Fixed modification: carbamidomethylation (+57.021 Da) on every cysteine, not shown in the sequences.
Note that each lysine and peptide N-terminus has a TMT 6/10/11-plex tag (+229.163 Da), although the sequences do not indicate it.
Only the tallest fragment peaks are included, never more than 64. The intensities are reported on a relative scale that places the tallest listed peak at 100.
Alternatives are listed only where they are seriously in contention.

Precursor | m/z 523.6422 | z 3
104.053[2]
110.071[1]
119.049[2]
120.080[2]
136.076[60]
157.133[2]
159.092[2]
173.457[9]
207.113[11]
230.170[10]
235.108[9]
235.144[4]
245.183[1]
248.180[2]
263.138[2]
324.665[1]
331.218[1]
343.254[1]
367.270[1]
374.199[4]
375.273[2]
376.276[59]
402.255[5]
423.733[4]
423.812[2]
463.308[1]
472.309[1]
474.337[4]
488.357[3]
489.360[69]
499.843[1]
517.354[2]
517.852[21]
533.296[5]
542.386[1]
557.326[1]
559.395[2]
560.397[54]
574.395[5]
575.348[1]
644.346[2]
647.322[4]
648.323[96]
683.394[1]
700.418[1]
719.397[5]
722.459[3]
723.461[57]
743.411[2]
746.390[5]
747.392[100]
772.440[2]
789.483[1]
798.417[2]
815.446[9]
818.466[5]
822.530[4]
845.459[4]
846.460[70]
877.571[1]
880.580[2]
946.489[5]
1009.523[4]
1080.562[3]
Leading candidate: TAMDVVYALK, 99%
Formula: C66[13C]8H123N13[15N]2O19S | Share of listed intensity explained: 84% | Bonds covered: 9 of 9 | Measured neutral mass: 1567.905 Da | Order not fixed by the main ion series: none
Fragment ions:
376.276 → y1
489.360 → y2
245.183 → y2^2
560.397 → y3
723.461 → y4
822.530 → y5
331.218 → b1
402.255 → b2
533.296 → b3
648.323 → b4
747.392 → b5
846.460 → b6
1009.523 → b7
1080.562 → b8
542.386 → y3-18
719.397 → a5
818.466 → a6
207.113 → internal-YA-28
235.108 → internal-YA
235.144 → internal-VY-28
263.138 → internal-VY
104.053 → imm(M)
136.076 → imm(Y)
230.170 → cleaved tag

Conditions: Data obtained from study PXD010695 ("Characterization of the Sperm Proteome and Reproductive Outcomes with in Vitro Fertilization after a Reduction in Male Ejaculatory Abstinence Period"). The biological source of the sample is Homo sapiens. Conditions of this sample: material: sperm from semen; clinical group: normal. Protease used: trypsin. The mass spectrometer used was Orbitrap Fusion, with HCD as the fragmentation method.